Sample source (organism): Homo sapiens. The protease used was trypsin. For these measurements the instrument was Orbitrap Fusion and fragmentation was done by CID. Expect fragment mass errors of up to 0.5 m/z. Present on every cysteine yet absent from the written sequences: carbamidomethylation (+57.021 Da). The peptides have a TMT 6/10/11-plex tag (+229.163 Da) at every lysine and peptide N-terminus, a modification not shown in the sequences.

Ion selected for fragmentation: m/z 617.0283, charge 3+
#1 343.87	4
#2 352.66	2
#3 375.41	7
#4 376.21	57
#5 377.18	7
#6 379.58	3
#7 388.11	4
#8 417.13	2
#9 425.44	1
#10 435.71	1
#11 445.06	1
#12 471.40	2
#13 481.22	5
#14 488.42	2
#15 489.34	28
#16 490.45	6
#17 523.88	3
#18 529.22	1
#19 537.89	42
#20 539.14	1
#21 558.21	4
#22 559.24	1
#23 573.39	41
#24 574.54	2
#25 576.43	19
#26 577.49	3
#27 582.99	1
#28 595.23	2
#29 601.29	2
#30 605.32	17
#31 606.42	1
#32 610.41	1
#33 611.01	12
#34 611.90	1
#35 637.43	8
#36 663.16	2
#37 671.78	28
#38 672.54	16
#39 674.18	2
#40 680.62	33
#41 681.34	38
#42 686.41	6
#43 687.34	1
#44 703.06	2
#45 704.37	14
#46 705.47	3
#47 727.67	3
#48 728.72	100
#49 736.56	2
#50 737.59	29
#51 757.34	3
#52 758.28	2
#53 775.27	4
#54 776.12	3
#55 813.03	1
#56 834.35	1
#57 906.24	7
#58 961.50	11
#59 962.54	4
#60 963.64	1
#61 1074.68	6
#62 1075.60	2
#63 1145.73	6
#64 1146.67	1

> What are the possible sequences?
LVMMEQIAQSLK, 0.99

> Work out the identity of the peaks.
{"376.21": "y1", "489.34": "y2", "576.43": "y3", "961.50": "b6", "481.22": "b6++", "1074.68": "b7", "537.89": "b7++", "637.43": "b9++", "681.34": "b10++", "737.59": "b11++", "671.78": "b10-H2O++", "728.72": "b11-H2O++", "704.37": "y4 or b4", "611.01": "p-H2O+++", "377.18": "y1 isotope", "490.45": "y2 isotope", "577.49": "y3 isotope", "962.54": "b6 isotope", "1075.60": "b7 isotope"}

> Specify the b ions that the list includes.
b6, b7, b9, b10 and b11.

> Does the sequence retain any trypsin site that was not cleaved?
No missed sites.

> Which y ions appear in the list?
y1, y2 and y3.

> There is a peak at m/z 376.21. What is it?
The signal at m/z 376.21 is annotated y1: the last residue (K), charge 1+.